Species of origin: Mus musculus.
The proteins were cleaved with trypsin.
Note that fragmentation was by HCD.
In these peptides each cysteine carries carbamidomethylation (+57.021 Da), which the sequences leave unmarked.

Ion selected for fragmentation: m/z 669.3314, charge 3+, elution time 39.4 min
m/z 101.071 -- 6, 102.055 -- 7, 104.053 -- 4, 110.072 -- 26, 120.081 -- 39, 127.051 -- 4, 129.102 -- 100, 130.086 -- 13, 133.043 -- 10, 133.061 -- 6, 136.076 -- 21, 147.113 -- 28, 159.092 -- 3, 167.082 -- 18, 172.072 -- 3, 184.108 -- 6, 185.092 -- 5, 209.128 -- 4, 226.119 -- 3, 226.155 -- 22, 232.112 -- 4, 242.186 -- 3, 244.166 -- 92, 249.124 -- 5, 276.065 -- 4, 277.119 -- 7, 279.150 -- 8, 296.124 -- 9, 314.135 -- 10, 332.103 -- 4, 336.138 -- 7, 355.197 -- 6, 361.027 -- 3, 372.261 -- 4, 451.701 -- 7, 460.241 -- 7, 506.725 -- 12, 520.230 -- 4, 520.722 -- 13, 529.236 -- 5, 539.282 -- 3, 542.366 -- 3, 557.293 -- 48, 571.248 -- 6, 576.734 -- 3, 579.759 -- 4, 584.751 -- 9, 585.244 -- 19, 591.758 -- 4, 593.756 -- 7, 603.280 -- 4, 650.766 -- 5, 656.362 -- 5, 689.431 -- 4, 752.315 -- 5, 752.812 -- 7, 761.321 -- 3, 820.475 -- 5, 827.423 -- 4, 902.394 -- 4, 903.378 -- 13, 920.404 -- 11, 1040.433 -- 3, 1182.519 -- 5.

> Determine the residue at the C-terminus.
Lysine, symbol K.

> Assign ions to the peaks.
147.113	y1
244.166	y2
372.261	y3
542.366	y5
689.431	y6
820.475	y7
920.404	b7
529.236	b8^2
593.756	b9^2
761.321	b12^2
129.102	y1-H2O
130.086	y1-NH3
226.155	y2-H2O
902.394	b7-H2O
903.378	b7-NH3
451.701	b7-H2O^2
1040.433	b8-NH3
520.230	b8-H2O^2
520.722	b8-NH3^2
584.751	b9-H2O^2
585.244	b9-NH3^2
650.766	b10-NH3^2
752.315	b12-H2O^2
752.812	b12-NH3^2
101.071	a1
232.112	a2
242.186	LK internal
336.138	MFG internal
102.055	E immonium
104.053	M immonium
110.072	H immonium
120.081	F immonium

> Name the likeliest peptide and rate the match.
QMNQRFDHEMFGLKPK
Certainty: 99%

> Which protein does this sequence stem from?
Flavin-containing monooxygenase 5 (Fmo5, P97872), residues 260 to 275.

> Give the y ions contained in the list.
y1, y2, y3, y5, y6 and y7.

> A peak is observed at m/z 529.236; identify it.
m/z: 529.236 | Ion: b8^2 | Description: the first 8 residues (QMNQRFDH), charge 2+

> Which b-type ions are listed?
b7, b8, b9 and b12.